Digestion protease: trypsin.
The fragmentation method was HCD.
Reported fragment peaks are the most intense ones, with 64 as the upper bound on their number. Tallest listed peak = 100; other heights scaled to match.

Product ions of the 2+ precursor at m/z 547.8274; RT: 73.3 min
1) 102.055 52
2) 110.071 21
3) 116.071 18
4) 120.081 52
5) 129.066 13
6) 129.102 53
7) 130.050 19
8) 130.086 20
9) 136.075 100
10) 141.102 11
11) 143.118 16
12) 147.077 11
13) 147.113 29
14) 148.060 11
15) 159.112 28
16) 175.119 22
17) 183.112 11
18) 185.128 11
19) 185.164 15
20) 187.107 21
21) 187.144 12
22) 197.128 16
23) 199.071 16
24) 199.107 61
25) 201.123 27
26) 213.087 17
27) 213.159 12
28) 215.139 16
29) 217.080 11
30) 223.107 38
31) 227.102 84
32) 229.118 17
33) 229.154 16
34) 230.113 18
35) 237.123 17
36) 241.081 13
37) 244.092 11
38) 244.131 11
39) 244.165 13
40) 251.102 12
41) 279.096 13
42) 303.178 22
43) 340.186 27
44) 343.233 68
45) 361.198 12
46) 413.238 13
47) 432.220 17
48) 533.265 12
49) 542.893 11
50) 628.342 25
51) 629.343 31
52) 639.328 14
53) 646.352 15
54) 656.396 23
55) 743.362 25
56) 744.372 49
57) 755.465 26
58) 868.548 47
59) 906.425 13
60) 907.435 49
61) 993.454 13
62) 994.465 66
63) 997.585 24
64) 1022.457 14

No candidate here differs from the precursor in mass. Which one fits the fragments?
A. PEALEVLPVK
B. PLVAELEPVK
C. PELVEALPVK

PELVEALPVK, choice C. A count of matched b and y ions gives 6 for A, 3 for B and 9 for C.

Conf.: very high, 99%
Interpreted peaks:
m/z 102.055: immonium E
m/z 129.102: y1-H2O
m/z 130.086: y1-NH3
m/z 147.113: y1
m/z 199.107: a2
m/z 227.102: b2
m/z 229.154: y2-NH3
m/z 340.186: b3
m/z 343.233: y3
m/z 413.238: int LVEA
m/z 639.328: b6
m/z 656.396: y6
m/z 755.465: y7
m/z 868.548: y8
m/z 997.585: y9